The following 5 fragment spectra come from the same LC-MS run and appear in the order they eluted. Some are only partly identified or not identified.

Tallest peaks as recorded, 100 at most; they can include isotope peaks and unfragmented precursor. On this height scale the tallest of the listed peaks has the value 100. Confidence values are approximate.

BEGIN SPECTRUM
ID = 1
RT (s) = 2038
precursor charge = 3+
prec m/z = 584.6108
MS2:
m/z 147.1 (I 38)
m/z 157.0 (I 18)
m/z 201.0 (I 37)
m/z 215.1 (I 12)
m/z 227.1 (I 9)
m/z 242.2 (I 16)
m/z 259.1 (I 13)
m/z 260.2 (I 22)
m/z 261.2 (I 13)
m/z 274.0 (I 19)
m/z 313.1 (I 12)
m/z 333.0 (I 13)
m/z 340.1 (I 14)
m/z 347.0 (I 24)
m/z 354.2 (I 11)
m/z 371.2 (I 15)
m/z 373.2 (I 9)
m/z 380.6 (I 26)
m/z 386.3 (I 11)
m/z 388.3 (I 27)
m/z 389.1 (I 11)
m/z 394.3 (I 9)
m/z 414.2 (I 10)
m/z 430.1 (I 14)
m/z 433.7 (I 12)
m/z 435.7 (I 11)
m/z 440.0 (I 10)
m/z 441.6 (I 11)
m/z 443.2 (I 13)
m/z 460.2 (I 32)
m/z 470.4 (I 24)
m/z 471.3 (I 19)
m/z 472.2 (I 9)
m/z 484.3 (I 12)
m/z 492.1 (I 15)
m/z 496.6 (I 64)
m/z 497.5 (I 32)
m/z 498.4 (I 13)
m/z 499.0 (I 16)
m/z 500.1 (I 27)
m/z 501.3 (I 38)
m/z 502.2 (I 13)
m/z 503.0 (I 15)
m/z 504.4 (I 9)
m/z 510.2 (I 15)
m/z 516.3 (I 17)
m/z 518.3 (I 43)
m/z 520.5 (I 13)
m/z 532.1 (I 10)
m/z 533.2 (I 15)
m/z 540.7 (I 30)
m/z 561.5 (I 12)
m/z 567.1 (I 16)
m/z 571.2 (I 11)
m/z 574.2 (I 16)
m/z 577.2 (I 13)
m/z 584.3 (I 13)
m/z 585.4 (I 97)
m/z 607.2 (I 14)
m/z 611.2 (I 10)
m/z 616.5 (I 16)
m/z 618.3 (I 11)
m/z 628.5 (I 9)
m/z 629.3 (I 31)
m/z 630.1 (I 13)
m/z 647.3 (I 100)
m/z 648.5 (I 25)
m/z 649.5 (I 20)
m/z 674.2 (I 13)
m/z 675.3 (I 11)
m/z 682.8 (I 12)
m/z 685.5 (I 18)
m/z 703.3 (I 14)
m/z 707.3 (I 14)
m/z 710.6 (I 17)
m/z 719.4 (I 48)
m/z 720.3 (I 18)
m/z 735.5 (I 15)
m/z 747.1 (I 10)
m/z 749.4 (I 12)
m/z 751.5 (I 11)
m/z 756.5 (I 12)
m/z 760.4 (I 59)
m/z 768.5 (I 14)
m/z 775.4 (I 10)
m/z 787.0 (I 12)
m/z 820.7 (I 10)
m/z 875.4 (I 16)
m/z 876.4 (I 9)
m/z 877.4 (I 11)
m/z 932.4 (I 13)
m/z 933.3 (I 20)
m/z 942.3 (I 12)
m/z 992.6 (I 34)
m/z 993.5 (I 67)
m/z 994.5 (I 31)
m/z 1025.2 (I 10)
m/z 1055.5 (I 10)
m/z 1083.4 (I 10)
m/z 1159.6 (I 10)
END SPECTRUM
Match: AEVAESKCGDLEEELK with an M+2 precursor
How sure: fairly high, 90%
Source protein: Tropomyosin beta chain (TPM2, P07951); Measured neutral mass: 1750.811 Da (M+2 peak)
Peak assignments:
147.1  y1
201.0  b2
260.2  y2
371.2  b4
500.1  b5
501.3  y4-NH3
502.2  y4-NH3 M+1
518.3  y4
629.3  y5-H2O
647.3  y5
760.4  y6
775.4  y14++
875.4  y7 or b9
932.4  y8

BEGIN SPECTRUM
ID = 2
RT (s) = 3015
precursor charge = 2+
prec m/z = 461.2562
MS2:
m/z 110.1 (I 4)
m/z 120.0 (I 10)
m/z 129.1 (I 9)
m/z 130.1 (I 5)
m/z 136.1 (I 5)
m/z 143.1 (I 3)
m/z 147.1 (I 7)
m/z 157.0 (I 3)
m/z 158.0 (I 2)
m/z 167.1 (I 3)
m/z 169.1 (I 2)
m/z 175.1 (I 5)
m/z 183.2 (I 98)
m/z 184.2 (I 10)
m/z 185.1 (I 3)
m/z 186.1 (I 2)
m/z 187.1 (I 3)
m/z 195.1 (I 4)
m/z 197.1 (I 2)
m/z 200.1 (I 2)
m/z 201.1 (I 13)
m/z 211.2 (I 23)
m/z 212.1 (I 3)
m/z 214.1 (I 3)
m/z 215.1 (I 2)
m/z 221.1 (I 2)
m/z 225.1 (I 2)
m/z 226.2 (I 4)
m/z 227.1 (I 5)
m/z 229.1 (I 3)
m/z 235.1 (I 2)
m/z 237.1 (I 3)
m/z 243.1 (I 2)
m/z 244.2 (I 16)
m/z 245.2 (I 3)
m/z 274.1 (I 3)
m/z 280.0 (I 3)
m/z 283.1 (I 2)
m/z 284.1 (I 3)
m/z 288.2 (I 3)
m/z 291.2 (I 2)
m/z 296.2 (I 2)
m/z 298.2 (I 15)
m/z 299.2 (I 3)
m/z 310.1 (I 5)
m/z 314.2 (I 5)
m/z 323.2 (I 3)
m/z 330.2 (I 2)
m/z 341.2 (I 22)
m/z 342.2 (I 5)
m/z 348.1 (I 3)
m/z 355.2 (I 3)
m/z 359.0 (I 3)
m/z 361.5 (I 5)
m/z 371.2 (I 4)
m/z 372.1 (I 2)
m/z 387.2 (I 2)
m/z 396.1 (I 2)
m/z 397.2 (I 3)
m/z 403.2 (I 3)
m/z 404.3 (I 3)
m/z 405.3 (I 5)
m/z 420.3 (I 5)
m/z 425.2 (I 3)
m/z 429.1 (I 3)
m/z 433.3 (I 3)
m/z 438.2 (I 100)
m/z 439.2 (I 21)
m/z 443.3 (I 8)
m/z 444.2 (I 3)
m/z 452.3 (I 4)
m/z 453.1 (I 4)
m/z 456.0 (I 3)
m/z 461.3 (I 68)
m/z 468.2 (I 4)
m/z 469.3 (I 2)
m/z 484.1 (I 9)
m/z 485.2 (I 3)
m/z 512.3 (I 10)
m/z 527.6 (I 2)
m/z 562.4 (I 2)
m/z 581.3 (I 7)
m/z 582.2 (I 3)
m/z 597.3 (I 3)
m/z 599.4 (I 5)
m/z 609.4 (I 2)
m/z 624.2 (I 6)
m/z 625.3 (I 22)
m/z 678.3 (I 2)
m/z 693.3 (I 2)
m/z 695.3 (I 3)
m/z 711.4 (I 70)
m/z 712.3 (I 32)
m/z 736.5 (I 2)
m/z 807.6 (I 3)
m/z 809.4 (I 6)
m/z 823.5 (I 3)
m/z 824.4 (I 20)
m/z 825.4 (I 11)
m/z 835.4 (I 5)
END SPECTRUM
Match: PISGEPPPK
How sure: high, 99%
Calculated mass: 920.4967 Da; Source protein: Myosin-binding protein C, slow-type (MYBPC1, Q00872); Measured neutral mass: 920.498 Da
Peak assignments:
129.1  y1-H2O
147.1  y1
183.2  a2
211.2  b2
226.2  y2-H2O
227.1  y2-NH3
244.2  y2
298.2  b3
323.2  y3-H2O
341.2  y3
355.2  b4
438.2  y4
439.2  y4 M+1
484.1  b5
485.2  b5 M+1
581.3  b6
582.2  b6 M+1
678.3  b7
693.3  y7-H2O
711.4  y7
712.3  y7 M+1
824.4  y8
825.4  y8 M+1

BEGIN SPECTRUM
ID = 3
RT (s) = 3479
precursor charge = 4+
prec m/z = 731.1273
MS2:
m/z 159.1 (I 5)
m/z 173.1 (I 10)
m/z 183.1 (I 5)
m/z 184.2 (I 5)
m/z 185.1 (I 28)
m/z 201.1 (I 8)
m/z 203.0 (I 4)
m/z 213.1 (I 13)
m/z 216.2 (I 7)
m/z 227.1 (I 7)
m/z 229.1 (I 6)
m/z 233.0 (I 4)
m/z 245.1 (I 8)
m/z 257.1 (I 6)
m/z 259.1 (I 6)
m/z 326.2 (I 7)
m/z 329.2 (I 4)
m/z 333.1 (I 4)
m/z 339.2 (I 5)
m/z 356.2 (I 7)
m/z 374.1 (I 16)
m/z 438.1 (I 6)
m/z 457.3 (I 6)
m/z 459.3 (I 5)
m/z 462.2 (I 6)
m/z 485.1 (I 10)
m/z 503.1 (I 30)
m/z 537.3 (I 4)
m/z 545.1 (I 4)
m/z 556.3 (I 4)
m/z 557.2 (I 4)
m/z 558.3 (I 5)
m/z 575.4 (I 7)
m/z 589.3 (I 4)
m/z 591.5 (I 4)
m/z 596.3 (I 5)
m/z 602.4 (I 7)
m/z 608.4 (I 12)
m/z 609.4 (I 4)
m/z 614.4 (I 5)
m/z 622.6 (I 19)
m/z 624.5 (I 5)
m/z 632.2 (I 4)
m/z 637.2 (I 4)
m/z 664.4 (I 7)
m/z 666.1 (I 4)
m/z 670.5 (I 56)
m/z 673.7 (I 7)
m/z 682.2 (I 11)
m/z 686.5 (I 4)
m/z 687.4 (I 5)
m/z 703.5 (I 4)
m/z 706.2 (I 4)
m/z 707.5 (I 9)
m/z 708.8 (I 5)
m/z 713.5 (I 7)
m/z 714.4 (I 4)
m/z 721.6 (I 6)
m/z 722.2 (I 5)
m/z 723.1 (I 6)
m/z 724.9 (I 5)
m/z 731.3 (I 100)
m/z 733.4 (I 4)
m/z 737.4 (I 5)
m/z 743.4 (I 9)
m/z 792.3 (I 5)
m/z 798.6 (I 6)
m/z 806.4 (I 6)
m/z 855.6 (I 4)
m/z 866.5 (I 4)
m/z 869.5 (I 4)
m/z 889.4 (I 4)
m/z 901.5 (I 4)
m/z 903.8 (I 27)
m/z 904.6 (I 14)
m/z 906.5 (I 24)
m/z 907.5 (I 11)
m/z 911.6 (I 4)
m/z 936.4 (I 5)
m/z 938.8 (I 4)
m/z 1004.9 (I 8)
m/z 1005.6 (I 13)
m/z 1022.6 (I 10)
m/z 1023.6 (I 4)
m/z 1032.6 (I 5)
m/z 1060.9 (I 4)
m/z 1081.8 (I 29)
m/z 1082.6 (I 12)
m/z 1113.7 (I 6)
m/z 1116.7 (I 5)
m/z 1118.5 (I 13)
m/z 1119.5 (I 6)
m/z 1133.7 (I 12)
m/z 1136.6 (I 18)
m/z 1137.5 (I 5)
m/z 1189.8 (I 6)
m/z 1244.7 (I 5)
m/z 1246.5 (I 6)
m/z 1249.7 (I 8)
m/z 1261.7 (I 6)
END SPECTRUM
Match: LVCEVSKPGAEVIWYKGDEEIIETGR with an M+1 precursor
How sure: fairly high, 90%
Source protein: Titin (TTN, Q8WZ42); Measured neutral mass: 2920.480 Da (M+1 peak)
Peak assignments:
159.1  imm(W)
185.1  a2
213.1  b2
333.1  y3
457.3  b9++
462.2  y4
558.3  y5-NH3
575.4  y5
670.5  y17+++ or y6-H2O
721.6  y19+++
798.6  y13++
903.8  y24+++
1081.8  y19++
1113.7  b11
1118.5  y10
1119.5  y10 M+1
1136.6  y20-H2O++
1246.5  y11

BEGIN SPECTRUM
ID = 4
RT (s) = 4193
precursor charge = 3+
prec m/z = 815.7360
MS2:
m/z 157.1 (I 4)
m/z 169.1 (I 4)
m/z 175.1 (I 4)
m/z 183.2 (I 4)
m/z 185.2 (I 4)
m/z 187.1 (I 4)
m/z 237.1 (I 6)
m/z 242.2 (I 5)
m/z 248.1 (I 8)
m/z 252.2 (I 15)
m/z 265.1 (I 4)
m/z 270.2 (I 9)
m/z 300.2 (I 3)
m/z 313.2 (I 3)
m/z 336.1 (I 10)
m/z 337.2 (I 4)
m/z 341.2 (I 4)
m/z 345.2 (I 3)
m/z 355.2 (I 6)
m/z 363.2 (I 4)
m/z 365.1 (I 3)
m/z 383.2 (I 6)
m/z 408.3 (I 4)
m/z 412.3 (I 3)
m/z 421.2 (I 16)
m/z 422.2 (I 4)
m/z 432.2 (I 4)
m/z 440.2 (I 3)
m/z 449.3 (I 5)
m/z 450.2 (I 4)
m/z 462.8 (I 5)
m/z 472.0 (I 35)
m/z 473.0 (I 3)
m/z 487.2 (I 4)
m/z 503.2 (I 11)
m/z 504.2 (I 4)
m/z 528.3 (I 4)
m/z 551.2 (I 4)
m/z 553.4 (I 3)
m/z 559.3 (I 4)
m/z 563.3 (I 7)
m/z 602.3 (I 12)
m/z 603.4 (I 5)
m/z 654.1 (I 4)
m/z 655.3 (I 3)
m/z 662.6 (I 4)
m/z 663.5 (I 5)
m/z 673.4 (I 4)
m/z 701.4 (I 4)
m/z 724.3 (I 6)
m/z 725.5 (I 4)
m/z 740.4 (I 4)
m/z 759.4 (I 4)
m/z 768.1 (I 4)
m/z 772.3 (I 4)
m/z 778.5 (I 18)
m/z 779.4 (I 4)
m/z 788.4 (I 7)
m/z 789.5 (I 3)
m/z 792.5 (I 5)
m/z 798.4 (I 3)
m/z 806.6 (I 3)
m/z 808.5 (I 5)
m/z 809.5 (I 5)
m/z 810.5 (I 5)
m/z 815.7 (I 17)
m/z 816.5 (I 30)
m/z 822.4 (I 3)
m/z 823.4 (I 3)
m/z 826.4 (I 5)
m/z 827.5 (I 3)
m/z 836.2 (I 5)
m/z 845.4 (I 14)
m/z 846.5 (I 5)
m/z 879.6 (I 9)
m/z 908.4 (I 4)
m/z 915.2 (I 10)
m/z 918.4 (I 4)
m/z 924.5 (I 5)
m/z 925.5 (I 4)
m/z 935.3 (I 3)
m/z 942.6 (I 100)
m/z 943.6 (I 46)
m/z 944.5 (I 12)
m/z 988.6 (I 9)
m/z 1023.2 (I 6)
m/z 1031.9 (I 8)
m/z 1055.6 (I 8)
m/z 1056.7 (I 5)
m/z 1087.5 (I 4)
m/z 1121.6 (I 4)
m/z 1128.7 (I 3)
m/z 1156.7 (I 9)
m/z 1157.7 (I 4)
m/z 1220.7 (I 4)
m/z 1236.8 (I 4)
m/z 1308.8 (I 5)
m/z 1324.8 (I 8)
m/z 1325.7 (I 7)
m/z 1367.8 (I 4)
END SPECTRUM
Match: IC[+47.9847]AINSEGVGEPATLPGSVVAQER
How sure: low, 40%
Measured neutral mass: 2444.186 Da
Peak assignments:
157.1  y1-H2O
175.1  y1
237.1  a2
248.1  b2-NH3
252.2  y4++
265.1  b2
336.1  b3
421.2  a4
432.2  y3
449.3  b4
472.0  y9++
503.2  y4
504.2  y4 M+1
563.3  b5
602.3  y5
603.4  y5 M+1
701.4  y6
788.4  y7
789.5  y7 M+1
845.4  y8
846.5  y8 M+1
918.4  b9-NH3
924.5  y9-H2O
942.6  y9
943.6  y9 M+1
1121.6  b11
1156.7  y11
1157.7  y11 M+1
1324.8  y13
1325.7  y13 M+1

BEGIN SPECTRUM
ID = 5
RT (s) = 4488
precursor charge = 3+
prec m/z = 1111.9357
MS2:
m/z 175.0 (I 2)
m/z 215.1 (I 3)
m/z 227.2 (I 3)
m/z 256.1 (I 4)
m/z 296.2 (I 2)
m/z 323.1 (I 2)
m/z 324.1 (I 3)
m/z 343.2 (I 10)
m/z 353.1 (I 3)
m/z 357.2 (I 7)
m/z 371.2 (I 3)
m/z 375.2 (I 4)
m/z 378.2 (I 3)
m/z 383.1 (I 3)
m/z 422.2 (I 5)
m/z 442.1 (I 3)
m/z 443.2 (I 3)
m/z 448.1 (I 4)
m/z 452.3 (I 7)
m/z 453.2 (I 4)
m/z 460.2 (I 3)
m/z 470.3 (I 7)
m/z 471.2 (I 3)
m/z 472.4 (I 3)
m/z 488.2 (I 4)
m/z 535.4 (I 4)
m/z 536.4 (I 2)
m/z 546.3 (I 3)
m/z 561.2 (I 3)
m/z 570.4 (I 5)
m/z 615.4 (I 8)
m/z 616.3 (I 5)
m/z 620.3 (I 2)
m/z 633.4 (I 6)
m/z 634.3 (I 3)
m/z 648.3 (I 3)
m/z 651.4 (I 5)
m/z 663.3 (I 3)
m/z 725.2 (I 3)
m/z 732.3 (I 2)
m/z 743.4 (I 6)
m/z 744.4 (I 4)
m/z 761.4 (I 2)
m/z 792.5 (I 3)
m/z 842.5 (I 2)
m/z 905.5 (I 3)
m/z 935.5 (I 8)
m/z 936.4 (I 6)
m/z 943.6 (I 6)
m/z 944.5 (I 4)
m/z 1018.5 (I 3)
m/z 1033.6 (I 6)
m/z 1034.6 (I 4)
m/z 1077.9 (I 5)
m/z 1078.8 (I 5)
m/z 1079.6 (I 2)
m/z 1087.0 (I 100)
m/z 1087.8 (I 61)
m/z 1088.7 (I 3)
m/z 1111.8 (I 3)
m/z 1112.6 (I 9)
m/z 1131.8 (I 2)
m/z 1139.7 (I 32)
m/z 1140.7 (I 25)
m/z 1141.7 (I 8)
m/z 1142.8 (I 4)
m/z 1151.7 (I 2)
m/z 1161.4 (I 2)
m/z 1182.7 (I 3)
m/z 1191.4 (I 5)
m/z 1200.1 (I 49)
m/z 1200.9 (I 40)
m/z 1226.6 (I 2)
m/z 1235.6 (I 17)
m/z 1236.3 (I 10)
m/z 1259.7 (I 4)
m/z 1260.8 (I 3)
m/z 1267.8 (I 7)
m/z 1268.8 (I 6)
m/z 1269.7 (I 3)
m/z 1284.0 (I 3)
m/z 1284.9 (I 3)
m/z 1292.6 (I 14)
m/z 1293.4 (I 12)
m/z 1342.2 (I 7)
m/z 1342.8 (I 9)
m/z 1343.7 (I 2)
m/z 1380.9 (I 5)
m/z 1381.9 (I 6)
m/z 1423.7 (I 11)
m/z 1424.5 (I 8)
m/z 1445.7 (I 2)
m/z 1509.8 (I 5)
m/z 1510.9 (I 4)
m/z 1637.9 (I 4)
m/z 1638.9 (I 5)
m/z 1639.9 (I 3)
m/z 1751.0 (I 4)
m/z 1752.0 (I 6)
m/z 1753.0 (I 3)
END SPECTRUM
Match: SSVTLYVNAPEPPQVLQELQ[Deamidated]PVTVQSGKPAR
How sure: very low, 30%
Close rivals: SSVTLYVNAPEPPQ[Deamidated]VLQELQPVTVQSGKPAR (very low, 30%); SSVTLYVNAPEPPQVLQ[Deamidated]ELQPVTVQSGKPAR (very low, 20%)
The fragments leave the site open.
Measured neutral mass: 3332.785 Da
Peak assignments (top candidate):
343.2  y3
357.2  b4-H2O
375.2  b4
470.3  b5-H2O
488.2  b5
615.4  y6
633.4  b6-H2O
634.3  b6-H2O M+1
651.4  b6
743.4  y7
842.5  y8
935.5  b9
936.4  b9 M+1
943.6  y9
944.5  y9 M+1
1033.6  b19++
1087.0  y20++
1139.7  y11
1140.7  y11 M+1
1151.7  y21++
1200.1  y22++
1235.6  y23++
1292.6  y24++
1381.9  y13
1423.7  y26++ or b27-H2O++
1638.9  y15
1639.9  y15 M+1
1752.0  y16
1753.0  y16 M+1

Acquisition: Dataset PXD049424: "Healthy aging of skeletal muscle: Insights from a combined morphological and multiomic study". Taxon: Homo sapiens. Label-free proteomic profiling of healthy human skeletal muscle biopsies from two groups, to describe molecular differences in muscle under physiological conditions. The proteomes of the two groups were compared as part of a combined morphological, transcriptomic and proteomic study. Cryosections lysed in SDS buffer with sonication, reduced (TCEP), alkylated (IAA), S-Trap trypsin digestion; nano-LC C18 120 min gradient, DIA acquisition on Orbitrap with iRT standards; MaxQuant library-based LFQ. Sample details: material: skeletal muscle biopsy; clinical group: healthy (no neuromuscular disorder); extract: whole tissue protein lysate, tryptic digest. Enzyme used for proteolysis: trypsin. Instrument: Orbitrap Fusion Lumos, HCD. MS2 resolution: low (0.5 m/z tolerance).